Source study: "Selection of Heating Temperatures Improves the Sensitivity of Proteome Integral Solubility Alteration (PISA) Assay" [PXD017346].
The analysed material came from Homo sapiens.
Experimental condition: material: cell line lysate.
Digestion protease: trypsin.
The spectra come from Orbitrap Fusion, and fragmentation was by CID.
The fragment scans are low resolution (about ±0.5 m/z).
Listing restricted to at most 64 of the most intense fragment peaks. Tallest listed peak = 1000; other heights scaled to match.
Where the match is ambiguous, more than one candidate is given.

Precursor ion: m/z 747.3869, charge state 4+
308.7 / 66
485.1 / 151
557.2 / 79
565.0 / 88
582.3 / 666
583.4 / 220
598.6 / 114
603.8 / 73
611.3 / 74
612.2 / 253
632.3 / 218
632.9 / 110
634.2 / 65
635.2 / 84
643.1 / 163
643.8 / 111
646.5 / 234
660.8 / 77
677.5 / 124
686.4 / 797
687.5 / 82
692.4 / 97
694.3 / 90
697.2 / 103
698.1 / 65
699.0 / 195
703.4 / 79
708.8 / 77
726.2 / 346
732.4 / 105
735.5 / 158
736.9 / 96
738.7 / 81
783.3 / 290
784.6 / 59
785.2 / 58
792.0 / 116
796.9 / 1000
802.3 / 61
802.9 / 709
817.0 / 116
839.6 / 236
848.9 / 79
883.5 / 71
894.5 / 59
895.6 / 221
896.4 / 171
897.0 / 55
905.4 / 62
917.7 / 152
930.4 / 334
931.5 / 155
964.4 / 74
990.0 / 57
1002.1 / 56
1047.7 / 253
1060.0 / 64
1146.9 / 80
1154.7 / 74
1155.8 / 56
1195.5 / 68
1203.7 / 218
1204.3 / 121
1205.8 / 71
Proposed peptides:
  [TMT6plex]-LFSGPYPYHIC[Carbamidomethyl]IIHEFSNPPNVR: very strong
Molecular formula: C137[13C]4H205N34[15N]O35S
Calculated mass: 2985.5163 Da
Precursor error: +0.7 ppm
Intensity explained: 36%
Bond coverage: 10 of 22
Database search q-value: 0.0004
From protein: F-box only protein 38 (FBXO38, Q6PIJ6)
Residues: 1018-1040
Taxon: Homo sapiens
Residues the ladder does not order: L1-S3, P5-Y6, P7-Y8, H9-I10, C11-H14, S17-N18, P20-R23
Matched peaks: y4 at 485.1; y5 at 582.3; y5 13C at 583.4; b4 at 634.2; b9(2+) or y11-H2O(2+) at 646.5; b15(3+) at 686.4; b16(3+) at 735.5; y7 at 783.3; y19(3+) at 785.2; y13(2+) at 792.0; b12(2+) or y14-H2O(2+) at 839.6; b6 at 894.5; y8 at 930.4; y8 13C at 931.5; b14(2+) at 964.4; b8 at 1154.7; b8 13C at 1155.8; y20(2+) at 1205.8